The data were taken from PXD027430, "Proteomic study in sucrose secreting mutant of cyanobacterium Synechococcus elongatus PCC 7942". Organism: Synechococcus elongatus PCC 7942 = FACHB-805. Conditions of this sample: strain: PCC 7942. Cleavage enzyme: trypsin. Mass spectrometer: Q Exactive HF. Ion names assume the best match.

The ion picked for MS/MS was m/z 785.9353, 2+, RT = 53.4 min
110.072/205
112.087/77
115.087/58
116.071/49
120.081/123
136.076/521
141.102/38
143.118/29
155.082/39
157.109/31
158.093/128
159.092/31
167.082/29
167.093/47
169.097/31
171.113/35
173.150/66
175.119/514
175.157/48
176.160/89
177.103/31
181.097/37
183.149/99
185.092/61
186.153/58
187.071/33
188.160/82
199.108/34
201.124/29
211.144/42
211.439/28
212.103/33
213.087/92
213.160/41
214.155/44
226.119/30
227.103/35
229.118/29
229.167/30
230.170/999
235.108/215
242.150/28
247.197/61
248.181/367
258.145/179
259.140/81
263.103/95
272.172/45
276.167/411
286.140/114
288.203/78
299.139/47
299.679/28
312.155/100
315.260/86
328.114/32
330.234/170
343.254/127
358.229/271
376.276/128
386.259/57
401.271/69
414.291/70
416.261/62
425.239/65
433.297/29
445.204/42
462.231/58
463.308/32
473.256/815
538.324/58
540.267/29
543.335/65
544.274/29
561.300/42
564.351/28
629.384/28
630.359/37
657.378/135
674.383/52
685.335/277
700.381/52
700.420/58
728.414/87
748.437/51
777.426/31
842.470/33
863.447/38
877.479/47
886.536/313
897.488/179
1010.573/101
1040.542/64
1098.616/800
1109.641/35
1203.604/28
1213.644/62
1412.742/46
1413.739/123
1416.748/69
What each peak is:
175.12  y1 +R
276.17  y2 +T
462.23  y4 +GE
561.30  y5 +V
674.38  y6 +L
886.54  y8 +VI
1098.62  y10 +PD
1213.64  y11 +D
358.23  b1 +[TMT6plex]-Q
473.26  b2 +D
685.34  b4 +PD
897.49  b6 +VI
1010.57  b7 +L
1109.64  b8 +V
157.11  y1-H2O
158.09  y1-NH3
259.14  y2-NH3
445.20  y4-NH3
544.27  y5-NH3
330.23  a1
777.43  parent-NH3++
185.09  DP-CO internal
187.07  GE internal
213.09  DP internal
213.16  VI internal
286.14  VGE internal
312.16  PDV internal
328.11  DPD internal
425.24  PDVI internal
538.32  PDVIL internal
112.09  imm R-NH3
230.17  cleaved tag
Candidate: [TMT6plex]-QDPDVILVGETR, 99%
Cleavages seen: 8 of 11